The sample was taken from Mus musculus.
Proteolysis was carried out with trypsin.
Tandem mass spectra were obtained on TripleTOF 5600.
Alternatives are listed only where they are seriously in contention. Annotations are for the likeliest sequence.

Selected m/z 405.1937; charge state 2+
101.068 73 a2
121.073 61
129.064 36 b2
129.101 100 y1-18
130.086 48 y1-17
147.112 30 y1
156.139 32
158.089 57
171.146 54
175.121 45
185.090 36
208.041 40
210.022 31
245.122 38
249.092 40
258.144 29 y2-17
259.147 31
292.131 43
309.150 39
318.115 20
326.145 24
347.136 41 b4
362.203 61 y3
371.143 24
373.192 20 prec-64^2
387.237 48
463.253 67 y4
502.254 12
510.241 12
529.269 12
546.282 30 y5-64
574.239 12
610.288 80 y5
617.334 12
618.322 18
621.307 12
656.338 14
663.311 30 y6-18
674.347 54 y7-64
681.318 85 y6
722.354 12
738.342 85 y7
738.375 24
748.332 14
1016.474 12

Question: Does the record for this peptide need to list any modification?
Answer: Yes, the peptide is modified: oxidation on M4.

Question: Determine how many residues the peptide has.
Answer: 8 residues.

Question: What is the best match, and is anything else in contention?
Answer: AGAM[Oxidation]TSQK (very high)